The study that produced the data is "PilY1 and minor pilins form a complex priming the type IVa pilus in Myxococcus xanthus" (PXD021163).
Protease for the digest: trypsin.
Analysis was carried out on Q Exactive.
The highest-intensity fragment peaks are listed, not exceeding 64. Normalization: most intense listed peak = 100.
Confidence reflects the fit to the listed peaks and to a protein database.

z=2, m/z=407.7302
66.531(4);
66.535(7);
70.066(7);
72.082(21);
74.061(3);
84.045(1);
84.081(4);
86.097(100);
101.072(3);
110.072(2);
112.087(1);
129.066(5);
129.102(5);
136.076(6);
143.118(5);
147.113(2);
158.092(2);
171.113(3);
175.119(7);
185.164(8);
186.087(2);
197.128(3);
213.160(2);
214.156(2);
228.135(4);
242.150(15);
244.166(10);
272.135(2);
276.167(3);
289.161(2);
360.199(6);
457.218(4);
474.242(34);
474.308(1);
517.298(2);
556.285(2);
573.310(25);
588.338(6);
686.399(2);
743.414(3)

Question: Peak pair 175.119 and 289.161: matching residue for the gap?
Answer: They sit 114.042 apart, and that matches asparagine (N) (residue mass 114.043).

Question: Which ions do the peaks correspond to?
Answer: y1 at 175.119, y2 at 289.161, y3 at 360.199, y4 at 474.242, y5 at 573.310, y6 at 686.399, y7 at 743.414, b2 at 129.066, b3 at 242.150, y1-NH3 at 158.092, y2-NH3 at 272.135, y4-NH3 at 457.218, y5-NH3 at 556.285, a2 at 101.072, a3 at 214.156, GL-CO internal at 143.118, GL internal at 171.113, LV-CO internal at 185.164, NA internal at 186.087, LV internal at 213.160, Imm-V at 72.082, Imm-L/I at 86.097, Imm-R-NH3 at 112.087

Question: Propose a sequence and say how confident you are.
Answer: AGLVNANR
Probability correct: 99%

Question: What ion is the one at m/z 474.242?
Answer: The peak at m/z 474.242 is assigned to y4, which represents the last 4 residues (NANR), charge 1+.

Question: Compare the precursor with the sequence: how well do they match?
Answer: theoretical_mz=407.7301; error=+0.2 ppm.